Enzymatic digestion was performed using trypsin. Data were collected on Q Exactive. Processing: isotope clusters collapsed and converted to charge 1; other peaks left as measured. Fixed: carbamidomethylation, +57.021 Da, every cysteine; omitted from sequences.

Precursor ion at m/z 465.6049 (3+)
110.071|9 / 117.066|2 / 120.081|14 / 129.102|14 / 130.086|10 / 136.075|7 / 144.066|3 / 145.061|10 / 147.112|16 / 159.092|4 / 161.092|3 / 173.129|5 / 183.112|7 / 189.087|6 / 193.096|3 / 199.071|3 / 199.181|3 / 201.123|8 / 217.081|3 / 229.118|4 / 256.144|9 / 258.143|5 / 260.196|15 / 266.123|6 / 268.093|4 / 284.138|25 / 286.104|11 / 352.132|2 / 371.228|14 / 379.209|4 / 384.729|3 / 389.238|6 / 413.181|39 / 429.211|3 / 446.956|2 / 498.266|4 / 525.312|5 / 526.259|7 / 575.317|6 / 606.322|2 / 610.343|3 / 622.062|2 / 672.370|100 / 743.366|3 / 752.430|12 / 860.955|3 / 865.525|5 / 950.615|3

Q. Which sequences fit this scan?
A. IDTSLLNIHQLK
Estimated confidence: 99%

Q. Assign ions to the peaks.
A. 147.112: y1+ | 260.196: y2+ | 129.102: y1-H2O+ | 371.228: y3-NH3+ | 752.430: y6+ | 130.086: y1-NH3+ | 110.071: H immonium | 201.123: a2+ | 865.525: y7+ | 525.312: y4+ | 229.118: b2+ | 379.209: internal IHQ